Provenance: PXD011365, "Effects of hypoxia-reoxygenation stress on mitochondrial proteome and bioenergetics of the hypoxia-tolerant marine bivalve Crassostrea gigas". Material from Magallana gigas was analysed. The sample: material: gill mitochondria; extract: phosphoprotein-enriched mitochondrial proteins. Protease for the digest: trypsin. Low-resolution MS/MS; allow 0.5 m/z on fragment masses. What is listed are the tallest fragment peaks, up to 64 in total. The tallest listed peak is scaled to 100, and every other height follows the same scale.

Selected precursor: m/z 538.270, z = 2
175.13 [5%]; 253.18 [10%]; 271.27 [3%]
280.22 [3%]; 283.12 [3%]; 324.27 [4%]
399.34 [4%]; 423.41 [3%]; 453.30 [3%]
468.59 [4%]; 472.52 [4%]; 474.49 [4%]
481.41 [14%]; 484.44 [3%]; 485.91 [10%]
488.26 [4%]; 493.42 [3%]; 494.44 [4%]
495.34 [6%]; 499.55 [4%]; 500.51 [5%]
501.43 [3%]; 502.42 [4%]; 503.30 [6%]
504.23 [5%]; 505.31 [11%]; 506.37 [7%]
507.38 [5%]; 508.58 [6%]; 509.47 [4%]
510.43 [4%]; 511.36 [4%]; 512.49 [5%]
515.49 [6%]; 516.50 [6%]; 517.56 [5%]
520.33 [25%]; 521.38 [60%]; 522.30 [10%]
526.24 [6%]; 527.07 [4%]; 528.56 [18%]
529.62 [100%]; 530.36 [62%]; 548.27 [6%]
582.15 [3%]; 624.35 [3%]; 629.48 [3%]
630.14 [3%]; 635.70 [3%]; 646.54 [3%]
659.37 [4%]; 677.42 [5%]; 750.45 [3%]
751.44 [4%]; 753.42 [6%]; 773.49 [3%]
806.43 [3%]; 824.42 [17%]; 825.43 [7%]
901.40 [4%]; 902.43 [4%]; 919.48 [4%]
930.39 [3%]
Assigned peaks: 175.13 (y1 +R), 548.27 (y4 +MNQ), 677.42 (y5 +E), 806.43 (y6 +E), 919.48 (y7 +L), 773.49 (b6), 253.18 (b2-NH3), 529.62 (parent-H2O^2+)
Top candidate: RLEEMNQR
Reliability: 0.99
Modifications: none | Formula: C42H74N16O15S | Theoretical neutral mass: 1074.5240 Da | Intensity explained: 24% | Backbone bonds with an ion: 6 of 7 | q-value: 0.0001 | Precursor neutral mass: 1074.525 Da